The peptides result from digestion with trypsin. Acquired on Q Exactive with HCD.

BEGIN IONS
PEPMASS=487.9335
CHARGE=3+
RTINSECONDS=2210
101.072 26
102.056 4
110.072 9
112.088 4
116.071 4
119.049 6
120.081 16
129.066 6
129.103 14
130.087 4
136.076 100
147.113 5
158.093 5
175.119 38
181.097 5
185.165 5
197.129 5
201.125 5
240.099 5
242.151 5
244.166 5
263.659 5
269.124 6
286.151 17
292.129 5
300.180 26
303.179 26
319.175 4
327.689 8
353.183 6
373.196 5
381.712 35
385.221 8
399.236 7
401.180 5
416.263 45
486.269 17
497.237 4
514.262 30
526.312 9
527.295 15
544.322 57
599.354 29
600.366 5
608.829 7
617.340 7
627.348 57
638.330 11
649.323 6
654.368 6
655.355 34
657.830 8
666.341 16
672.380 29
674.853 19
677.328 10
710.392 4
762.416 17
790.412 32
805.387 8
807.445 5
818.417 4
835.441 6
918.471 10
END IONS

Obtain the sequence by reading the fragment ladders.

Neutral precursor mass: 1460.779 Da, from m/z 487.9335 at charge 3+.

y fragments, read from the C-terminus, starting with one water and one proton (19.018):
y1 175.119: +156.101 = R
y2 303.179: +128.060 = Q
y3 416.263: +113.084 = L/I
y4 544.322: +128.059 = Q
y5 672.380: +128.058 = Q
y6 835.441: +163.061 = Y
Gap between the last y ion and the whole peptide (MH+): 626.34 = a stretch that the mass alone does not identify

In the b series, reading runs from the N-terminus and begins at a proton (1.007):
b? 385.221: +384.214 = a stretch that the mass alone does not identify
b? 514.262: +129.041 = E
b? 627.348: +113.086 = L/I
b? 790.412: +163.064 = Y
b? 918.471: +128.059 = Q

Combined: (384.214 Da)ELYQQLQR. These steps give only the mass of each gap. L = Leu or Ile.

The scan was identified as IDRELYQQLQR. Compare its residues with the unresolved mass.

384.214 Da is IDR, whose residues add up to 384.212.
The whole peptide comes to 1460.774 Da, against 1460.779 measured.

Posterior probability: 99%
Interpreted peaks:
101.07 imm Q
102.06 imm E
112.09 imm R-NH3
136.08 imm Y
158.09 y_1-NH3
175.12 y_1
201.13 a_2
242.15 int. QL
286.15 y_2-NH3
292.13 int. YQ
303.18 y_2
385.22 b_3
399.24 y_3-NH3
401.18 int. DRE
416.26 y_3
486.27 a_4
497.24 b_4-NH3
514.26 b_4
526.31 y_4-H2O
527.30 y_4-NH3
544.32 y_4
599.35 a_5
608.83 y_9-NH3²⁺
617.34 y_9²⁺
627.35 b_5
655.36 y_5-NH3
666.34 y_10-NH3²⁺
672.38 y_5
674.85 y_10²⁺
762.42 a_6
790.41 b_6
818.42 y_6-NH3
835.44 y_6
918.47 b_7